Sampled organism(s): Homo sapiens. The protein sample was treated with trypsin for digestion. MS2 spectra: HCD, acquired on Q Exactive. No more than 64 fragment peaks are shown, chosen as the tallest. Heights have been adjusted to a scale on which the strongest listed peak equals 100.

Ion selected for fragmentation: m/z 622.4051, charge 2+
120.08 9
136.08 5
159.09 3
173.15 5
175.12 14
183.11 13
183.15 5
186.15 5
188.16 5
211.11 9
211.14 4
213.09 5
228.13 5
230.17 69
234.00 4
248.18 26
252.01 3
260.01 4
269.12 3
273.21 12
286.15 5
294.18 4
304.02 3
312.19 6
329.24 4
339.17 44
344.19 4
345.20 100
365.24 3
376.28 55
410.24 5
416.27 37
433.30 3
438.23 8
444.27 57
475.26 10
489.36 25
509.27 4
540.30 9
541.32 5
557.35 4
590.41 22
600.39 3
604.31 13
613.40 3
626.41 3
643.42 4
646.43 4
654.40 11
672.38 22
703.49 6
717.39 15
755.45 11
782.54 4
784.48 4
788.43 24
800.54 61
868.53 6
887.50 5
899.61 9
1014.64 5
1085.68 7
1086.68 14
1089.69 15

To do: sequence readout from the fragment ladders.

In neutral form, the 2+ precursor at m/z 622.4051 has a mass of 1242.796 Da.

y ladder, starting at 19.018 for water plus a proton, read from the C-terminus:
y1 376.28: +357.26 = K(+229.16)
y2 489.36: +113.08 = L/I
y3 590.41: +101.05 = T
y4 703.49: +113.08 = L/I
y5 800.54: +97.05 = P
y6 899.61: +99.07 = V
Step from the final y ion to the whole peptide (MH+): 344.19 = D with the terminal +229.16

b series from the N-terminal end, starting value H+ (1.007):
b1 345.20: +344.19 = D with the terminal +229.16
b2 444.27: +99.07 = V
b3 541.32: +97.05 = P
b4 654.40: +113.08 = L/I
b5 755.45: +101.05 = T
b6 868.53: +113.08 = L/I
Gap from the last b ion to MH+ - H2O: 357.26 = K(+229.16)

The spectrum is assigned to [TMT6plex]-DVPLTIK[TMT6plex], calculated mass 1242.795 Da. The mass differences alone cannot distinguish L from I.

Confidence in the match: high, 99%
Peak identities:
183.15	int. PL-CO
211.14	int. PL
230.17	tag ion
294.18	int. PLT-H2O
312.19	int. PLT
345.20	b1
376.28	y1
416.27	a2
444.27	b2
489.36	y2
541.32	b3
590.41	y3
613.40	p-H2O^2+
626.41	a4
654.40	b4
703.49	y4
755.45	b5
782.54	y5-H2O
800.54	y5
868.53	b6
899.61	y6